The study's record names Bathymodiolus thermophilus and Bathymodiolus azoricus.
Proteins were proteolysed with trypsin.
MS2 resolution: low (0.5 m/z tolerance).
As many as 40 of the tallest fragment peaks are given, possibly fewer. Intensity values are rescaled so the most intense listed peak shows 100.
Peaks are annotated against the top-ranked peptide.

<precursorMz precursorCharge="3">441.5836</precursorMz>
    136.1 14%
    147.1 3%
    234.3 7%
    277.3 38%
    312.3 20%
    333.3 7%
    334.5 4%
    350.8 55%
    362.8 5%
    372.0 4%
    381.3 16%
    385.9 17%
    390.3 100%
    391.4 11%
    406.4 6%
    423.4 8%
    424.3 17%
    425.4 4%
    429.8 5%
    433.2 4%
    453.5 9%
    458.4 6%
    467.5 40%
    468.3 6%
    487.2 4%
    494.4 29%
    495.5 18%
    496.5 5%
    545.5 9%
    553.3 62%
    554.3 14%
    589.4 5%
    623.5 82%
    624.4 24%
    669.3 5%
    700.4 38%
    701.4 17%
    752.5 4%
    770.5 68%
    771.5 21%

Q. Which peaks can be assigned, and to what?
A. {"y4": 390.3, "b6": 623.5, "b7": 770.5, "y5": 553.3, "y6++": 350.8, "b8++": 467.5, "y6": 700.4, "y5++": 277.3, "b5": 494.4, "b6 isotope": 624.4, "b7 isotope": 771.5, "b6++": 312.3, "b7++": 385.9, "y6 isotope": 701.4, "b4": 381.3, "y5 isotope": 554.3, "imm(Y)": 136.1, "y4 isotope": 391.4, "b10++": 545.5, "y2": 234.3, "y3": 333.3, "y7-H2O++": 406.4, "b8-H2O++": 458.4, "b7-H2O": 752.5, "y1": 147.1}

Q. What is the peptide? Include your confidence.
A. {"IPAVLEFYGVSK": "confident"}

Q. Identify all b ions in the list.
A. b4, b5, b6, b7, b8 and b10.

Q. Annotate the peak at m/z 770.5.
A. At m/z 770.5: b7, corresponding to the first 7 residues (IPAVLEF), charge 1+.